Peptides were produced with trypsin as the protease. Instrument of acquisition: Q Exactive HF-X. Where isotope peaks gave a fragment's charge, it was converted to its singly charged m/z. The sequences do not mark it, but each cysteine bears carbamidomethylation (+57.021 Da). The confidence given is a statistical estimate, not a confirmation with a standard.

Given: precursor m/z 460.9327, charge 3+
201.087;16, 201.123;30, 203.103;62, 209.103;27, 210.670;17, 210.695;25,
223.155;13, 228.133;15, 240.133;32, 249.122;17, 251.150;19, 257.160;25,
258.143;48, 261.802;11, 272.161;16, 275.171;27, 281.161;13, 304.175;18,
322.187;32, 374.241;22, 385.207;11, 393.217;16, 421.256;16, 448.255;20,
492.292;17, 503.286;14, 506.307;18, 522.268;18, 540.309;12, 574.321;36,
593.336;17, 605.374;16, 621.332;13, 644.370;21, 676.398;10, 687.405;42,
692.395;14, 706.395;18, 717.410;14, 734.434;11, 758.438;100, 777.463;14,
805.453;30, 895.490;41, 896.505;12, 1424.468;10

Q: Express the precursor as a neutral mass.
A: 1379.776 Da, obtained as 3 × (m/z − 1.00728).

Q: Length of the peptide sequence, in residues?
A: Its length is 13 residues.

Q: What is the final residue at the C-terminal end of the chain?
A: Lysine, K.

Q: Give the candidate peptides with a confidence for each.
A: TTVALHAIAEVQK
Confidence: near certain
Next best: none

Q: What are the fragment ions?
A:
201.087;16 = internal AE, 201.123;30 = internal TV, 203.103;62 = b2, 209.103;27 = internal HA, 210.670;17 = none, 210.695;25 = none,
223.155;13 = internal LH-28, 228.133;15 = internal VQ, 240.133;32 = none, 249.122;17 = none, 251.150;19 = internal LH, 257.160;25 = y2-18,
258.143;48 = y2-17, 261.802;11 = none, 272.161;16 = internal TVA, 275.171;27 = y2, 281.161;13 = none, 304.175;18 = none,
322.187;32 = internal ALH, 374.241;22 = y3, 385.207;11 = internal AIAE, 393.217;16 = none, 421.256;16 = internal VALH, 448.255;20 = y8(2+),
492.292;17 = none, 503.286;14 = y4, 506.307;18 = none, 522.268;18 = none, 540.309;12 = y10(2+), 574.321;36 = y5,
593.336;17 = none, 605.374;16 = none, 621.332;13 = none, 644.370;21 = none, 676.398;10 = none, 687.405;42 = y6,
692.395;14 = none, 706.395;18 = none, 717.410;14 = none, 734.434;11 = none, 758.438;100 = y7, 777.463;14 = none,
805.453;30 = none, 895.490;41 = y8, 896.505;12 = none, 1424.468;10 = none

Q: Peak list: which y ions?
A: y2, y3, y4, y5, y6, y7, y8 and y10.